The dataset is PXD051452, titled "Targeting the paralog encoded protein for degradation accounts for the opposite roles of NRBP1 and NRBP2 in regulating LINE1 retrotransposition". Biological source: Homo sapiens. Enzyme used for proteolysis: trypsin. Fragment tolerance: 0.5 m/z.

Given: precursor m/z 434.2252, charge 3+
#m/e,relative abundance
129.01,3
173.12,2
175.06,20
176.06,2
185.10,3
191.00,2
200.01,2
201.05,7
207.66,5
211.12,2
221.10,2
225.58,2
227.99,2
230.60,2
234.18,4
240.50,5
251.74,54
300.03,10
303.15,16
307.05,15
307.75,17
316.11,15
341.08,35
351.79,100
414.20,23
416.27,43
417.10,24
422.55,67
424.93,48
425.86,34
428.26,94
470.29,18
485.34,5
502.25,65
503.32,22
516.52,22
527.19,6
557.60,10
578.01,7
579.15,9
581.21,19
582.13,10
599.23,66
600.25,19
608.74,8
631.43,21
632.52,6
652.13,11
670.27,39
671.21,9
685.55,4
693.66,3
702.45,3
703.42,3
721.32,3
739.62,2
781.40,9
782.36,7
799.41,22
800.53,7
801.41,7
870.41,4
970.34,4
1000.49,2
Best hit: [+42.0106]-ARAEEAEAQKR (leaning, 80%)
Ions assigned: 175.06 (y1) | 303.15 (y2) | 502.25 (y4) | 251.74 (y4 2+) | 631.43 (y5) | 316.11 (y5 2+) | 702.45 (y6) | 351.79 (y6 2+) | 416.27 (y7 2+) | 516.52 (y9 2+) | 341.08 (b3) | 470.29 (b4) | 599.23 (b5) | 300.03 (b5 2+) | 670.27 (b6) | 799.41 (b7) | 870.41 (b8) | 414.20 (y3-NH3) | 581.21 (b5-H2O) | 781.40 (b7-H2O) | 428.26 (precursor-H2O 3+) | 503.32 (y4 13C) | 600.25 (b5 13C) | 632.52 (y5 13C) | 671.21 (b6 13C) | 800.53 (b7 13C)